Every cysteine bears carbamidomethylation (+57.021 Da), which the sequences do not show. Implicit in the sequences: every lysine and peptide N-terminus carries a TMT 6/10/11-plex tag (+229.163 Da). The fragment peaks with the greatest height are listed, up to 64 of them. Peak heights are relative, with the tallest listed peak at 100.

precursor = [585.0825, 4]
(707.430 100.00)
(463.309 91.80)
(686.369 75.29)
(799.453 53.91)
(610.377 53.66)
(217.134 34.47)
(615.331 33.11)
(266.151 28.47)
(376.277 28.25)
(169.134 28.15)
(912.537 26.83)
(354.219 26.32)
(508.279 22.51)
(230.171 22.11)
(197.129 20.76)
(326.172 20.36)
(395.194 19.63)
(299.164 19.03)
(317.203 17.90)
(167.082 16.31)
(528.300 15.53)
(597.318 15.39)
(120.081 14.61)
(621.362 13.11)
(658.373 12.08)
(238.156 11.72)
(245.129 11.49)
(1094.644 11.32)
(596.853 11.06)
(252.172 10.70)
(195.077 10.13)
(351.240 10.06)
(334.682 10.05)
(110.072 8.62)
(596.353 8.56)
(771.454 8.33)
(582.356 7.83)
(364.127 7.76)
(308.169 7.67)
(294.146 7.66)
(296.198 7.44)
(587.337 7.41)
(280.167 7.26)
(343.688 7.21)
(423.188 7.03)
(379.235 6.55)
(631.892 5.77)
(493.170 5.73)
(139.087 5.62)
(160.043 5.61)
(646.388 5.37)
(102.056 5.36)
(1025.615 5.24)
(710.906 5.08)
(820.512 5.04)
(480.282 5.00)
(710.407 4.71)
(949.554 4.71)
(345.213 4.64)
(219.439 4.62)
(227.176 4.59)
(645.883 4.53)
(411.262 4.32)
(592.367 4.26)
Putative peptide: SPNSAILLS[Phospho]PVEIPFSK, probability 0.99
Molecular formula: C99[13C]8H176N21[15N]2O32P
Calculated mass: 2336.2798 Da
Mass error: +9.0 ppm
Protein match: Syntabulin (Sybu, Q8BHS8)
Location: 549-565
Organism: Mus musculus
Precursor neutral mass: 2336.301 Da
Residues whose order the peaks leave open: P2-N3, S9-V11
Marked peaks: 102.056 is immonium E; 120.081 is immonium F; 169.134 is int. PV-CO; 197.129 is int. PV; 217.134 is int. PF-CO; 227.176 is int. IL; 230.171 is cleaved tag; 245.129 is int. PF; 317.203 is b1; 326.172 is int. PVE; 345.213 is y4-H2O^2+; 354.219 is y4^2+; 364.127 is int. S[Phospho]PV; 376.277 is y1; 463.309 is y2; 493.170 is int. S[Phospho]PVE; 528.300 is b3; 587.337 is a4; 592.367 is y3-H2O; 597.318 is b4-H2O; 610.377 is y3; 615.331 is b4; 658.373 is a5; 686.369 is b5; 707.430 is y4; 771.454 is a6; 799.453 is b6; 820.512 is y5; 912.537 is b7; 949.554 is y6; 1025.615 is b8; 1094.644 is b9-H3PO4

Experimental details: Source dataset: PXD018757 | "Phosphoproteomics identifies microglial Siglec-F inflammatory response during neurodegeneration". The sample comes from Mus musculus. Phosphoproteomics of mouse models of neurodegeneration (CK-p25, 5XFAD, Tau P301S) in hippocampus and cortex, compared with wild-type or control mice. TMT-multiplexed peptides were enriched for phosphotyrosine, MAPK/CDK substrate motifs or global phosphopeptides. The sample: method: TMT labelled, phosphopeptide enrichment, LC-MS/MS. Proteolysis was carried out with trypsin. The data were collected using HCD fragmentation.